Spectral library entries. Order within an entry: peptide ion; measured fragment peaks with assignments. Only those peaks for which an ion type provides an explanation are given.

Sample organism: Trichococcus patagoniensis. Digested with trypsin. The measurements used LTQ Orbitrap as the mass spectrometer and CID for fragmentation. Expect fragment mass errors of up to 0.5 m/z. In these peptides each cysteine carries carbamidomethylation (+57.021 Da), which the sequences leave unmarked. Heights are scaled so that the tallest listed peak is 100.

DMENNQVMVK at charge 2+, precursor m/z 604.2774
246.11,12 <y2>
473.29,2 <b4-NH3>
586.36,100 <b5-H2O>
587.29,34 <b5-H2O+i>
831.23,8 <b7>
962.41,12 <b8>
Match confidence: highly likely

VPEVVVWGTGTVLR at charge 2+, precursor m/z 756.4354
425.17,37 <b4>
488.05,5 <y4>
524.03,42 <b5>
528.15,13 <y5-NH3>
545.26,9 <y5>
623.20,67 <b6>
685.34,6 <y7-H2O>
703.23,54 <y7>
707.00,30 <y13(2+)>
747.18,33 <parent-H2O(2+)>
809.04,46 <b7>
866.20,25 <b8>
889.12,54 <y8>
988.59,100 <y9>
1087.65,37 <y10>
1088.47,15 <y10+i>
1186.43,30 <y11>
1315.50,6 <y12>
Match confidence: almost certain

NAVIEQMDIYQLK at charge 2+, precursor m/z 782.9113
388.03,21 <y3>
527.20,28 <b5>
551.31,33 <y4>
768.28,16 <b7-H2O>
910.43,40 <y7>
1167.24,70 <y9>
1177.25,71 <b10>
1280.44,100 <y10>
Match confidence: almost certain

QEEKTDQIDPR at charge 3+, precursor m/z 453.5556
272.21,66 <y2>
500.12,3 <y4>
535.13,100 <b9-H2O(2+)>
544.15,73 <b9(2+)>
Match confidence: almost certain

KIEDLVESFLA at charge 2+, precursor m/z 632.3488
202.86,16 <y2>
342.97,7 <a3>
436.99,4 <y4>
587.65,100 <b10(2+)>
599.21,4 <b5>
665.05,10 <y6>
698.38,14 <b6>
827.05,9 <b7>
914.25,19 <b8>
1061.15,37 <b9>
1174.28,4 <b10>
Match confidence: almost certain

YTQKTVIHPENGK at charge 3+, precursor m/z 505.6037
477.35,47 <b8-H2O(2+)>
486.35,22 <b8(2+)>
497.85,27 <y9(2+)>
499.78,27 <parent-H2O(3+)>
544.19,100 <y5>
545.26,14 <y5+i>
562.01,11 <y10(2+)>
681.45,43 <y6>
684.99,29 <b12(2+)>
834.57,23 <b7>
Match confidence: almost certain